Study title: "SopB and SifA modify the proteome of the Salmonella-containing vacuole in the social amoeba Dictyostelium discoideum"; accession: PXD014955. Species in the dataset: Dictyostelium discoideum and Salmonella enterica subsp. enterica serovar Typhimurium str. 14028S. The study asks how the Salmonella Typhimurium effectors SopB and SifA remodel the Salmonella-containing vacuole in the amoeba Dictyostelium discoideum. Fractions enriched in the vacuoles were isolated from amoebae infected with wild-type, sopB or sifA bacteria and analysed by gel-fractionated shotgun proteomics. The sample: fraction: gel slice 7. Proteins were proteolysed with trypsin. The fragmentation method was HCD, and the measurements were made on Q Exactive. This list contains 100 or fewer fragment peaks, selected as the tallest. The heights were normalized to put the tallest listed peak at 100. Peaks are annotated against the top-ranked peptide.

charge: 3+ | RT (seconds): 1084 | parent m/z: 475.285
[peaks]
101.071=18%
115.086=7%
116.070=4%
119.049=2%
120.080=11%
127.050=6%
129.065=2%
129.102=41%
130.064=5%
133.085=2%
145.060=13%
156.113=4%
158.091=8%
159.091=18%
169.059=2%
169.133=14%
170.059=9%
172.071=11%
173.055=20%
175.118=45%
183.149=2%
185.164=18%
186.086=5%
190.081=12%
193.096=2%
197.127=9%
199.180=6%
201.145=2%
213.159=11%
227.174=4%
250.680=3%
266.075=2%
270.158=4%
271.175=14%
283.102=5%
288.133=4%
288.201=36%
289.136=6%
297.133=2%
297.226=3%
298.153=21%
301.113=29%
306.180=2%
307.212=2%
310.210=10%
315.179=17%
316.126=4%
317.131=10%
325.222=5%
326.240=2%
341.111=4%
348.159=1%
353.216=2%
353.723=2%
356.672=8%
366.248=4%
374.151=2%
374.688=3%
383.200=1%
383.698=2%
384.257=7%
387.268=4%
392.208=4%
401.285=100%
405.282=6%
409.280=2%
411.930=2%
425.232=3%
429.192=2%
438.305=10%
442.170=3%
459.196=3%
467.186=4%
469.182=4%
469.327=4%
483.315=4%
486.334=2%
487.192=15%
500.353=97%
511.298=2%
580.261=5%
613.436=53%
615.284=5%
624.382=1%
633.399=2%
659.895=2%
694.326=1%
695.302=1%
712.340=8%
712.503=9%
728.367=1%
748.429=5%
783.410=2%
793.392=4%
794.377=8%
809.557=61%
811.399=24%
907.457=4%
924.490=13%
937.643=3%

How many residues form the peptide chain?
The peptide is 12 residues long.

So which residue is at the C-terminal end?
R, arginine.

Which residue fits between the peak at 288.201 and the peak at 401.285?
It works out to 113.084, which fits leucine or isoleucine (L/I) (residue mass 113.084).

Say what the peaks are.
101.071 -> imm. Q; 145.060 -> a2; 158.091 -> y1-NH3; 159.091 -> imm. W; 169.133 -> int. PV-CO; 173.055 -> b2; 175.118 -> y1; 185.164 -> int. VL-CO; 186.086 -> int. GQ; 197.127 -> int. PV; 199.180 -> int. LL-CO; 201.145 -> y3 2+; 213.159 -> int. VL; 227.174 -> int. LL; 250.680 -> y4 2+; 271.175 -> y2-NH3; 283.102 -> b3-H2O; 288.201 -> y2; 301.113 -> b3; 310.210 -> int. PVL; 315.179 -> int. WK; 325.222 -> int. KPV; 326.240 -> int. LVL; 348.159 -> b6-NH3 2+; 356.672 -> b6 2+; 384.257 -> y3-NH3; 401.285 -> y3; 405.282 -> y7 2+; 409.280 -> int. PVLV; 438.305 -> int. KPVL; 459.196 -> a4; 469.182 -> b4-H2O; 469.327 -> y8 2+; 487.192 -> b4; 500.353 -> y4; 511.298 -> int. WKPV; 613.436 -> y5; 615.284 -> b5; 694.326 -> b6-H2O; 712.340 -> b6; 712.503 -> y6; 783.410 -> a7; 793.392 -> b7-H2O; 794.377 -> b7-NH3; 809.557 -> y7; 811.399 -> b7; 907.457 -> b8-NH3; 924.490 -> b8; 937.643 -> y8

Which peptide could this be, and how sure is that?
DGQWKPVLVLLR (0.99)

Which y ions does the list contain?
y1, y2, y3, y4, y5, y6, y7 and y8.

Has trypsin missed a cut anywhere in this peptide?
There are none.